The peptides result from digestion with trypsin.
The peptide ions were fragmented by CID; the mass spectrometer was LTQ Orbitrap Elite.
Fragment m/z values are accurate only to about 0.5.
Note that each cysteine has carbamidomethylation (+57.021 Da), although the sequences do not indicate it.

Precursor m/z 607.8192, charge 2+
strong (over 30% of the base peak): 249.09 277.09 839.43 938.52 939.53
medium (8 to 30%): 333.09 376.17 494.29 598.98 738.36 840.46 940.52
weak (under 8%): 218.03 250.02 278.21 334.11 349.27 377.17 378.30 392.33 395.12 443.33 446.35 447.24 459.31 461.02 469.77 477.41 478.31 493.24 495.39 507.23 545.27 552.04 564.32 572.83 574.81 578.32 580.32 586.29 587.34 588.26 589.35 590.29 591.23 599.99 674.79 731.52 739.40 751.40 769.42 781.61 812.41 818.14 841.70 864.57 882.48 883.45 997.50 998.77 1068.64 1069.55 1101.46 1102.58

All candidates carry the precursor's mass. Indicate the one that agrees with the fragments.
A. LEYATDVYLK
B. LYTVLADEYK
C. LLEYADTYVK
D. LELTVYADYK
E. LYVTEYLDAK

Answer: E (LYVTEYLDAK). Matched ions (b and y): 5 for A, 9 for B, 4 for C, 2 for D and 15 for E.

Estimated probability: 99%
Fragment annotation: 218.03: y2, 249.09: a2, 277.09: b2, 333.09: y3, 376.17: b3, 377.17: b3 iso1, 446.35: y4, 447.24: y4 iso1, 459.31: b4-H2O, 469.77: y8++, 477.41: b4, 478.31: b4 iso1, 588.26: b5-H2O, 589.35: b5-H2O iso1, 591.23: y5-H2O, 598.98: precursor-H2O++, 738.36: y6, 739.40: y6 iso1, 751.40: b6-H2O, 769.42: b6, 839.43: y7, 840.46: y7 iso1, 882.48: b7, 938.52: y8, 939.53: y8 iso1, 997.50: b8, 1101.46: y9